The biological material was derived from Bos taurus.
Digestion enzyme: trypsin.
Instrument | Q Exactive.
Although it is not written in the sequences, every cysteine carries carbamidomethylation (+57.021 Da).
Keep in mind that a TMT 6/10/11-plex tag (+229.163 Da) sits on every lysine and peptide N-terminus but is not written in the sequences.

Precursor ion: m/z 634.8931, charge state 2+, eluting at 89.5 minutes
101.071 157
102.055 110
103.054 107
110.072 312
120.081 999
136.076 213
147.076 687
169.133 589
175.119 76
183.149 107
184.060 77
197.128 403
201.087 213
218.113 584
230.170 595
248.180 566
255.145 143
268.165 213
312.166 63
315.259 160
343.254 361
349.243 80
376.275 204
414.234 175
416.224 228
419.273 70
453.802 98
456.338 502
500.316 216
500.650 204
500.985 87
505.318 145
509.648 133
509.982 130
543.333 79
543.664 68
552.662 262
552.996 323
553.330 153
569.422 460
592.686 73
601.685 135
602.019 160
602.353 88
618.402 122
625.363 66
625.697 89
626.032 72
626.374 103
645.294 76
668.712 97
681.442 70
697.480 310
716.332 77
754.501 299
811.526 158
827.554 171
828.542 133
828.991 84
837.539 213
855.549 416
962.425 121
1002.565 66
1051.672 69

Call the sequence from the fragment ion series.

The precursor m/z of 634.8931 at charge 2+ translates to a neutral mass of 1267.772 Da.

With water plus a proton (19.018) as the starting point, the y ladder from the C-terminus reads:
y1 147.076: +128.058 = Q
y2 218.113: +71.037 = A
y4 414.234: +196.121 = a gap consistent with P + V
From the last y ion to the intact peptide (MH+): 854.54 = an unassigned stretch

b series read N-terminus first; origin at a proton (1.007):
b1 343.254: +342.247 = L/I with the terminal +229.16
b2 456.338: +113.084 = L/I
b3 569.422: +113.084 = L/I
b4 697.480: +128.058 = Q
b5 754.501: +57.021 = G
b6 855.549: +101.048 = T
b8 1051.672: +196.123 = a gap consistent with P + V
From the end of the b ladder to the whole peptide (MH+, less water): 199.10 = a gap consistent with A + Q

From these steps alone: LLLQGT<196.123>AQ. L is written for L/I.

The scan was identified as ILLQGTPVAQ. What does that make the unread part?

PV accounts for the 196.123 gap (calc. 196.121).
Calculated mass 1267.770 Da; observed 1267.772 Da.

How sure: near certain
Peak assignments:
  147.076 y1
  230.170 intact tag
  218.113 y2
  456.338 b2
  569.422 b3
  855.549 b6
  343.254 b1
  697.480 b4
  754.501 b5
  201.087 y2-NH3
  837.539 b6-H2O
  268.165 internal PVA
  414.234 y4
  827.554 a6
  315.259 a1
  101.071 imm(Q)
  626.374 prec-NH3²⁺
  1051.672 b8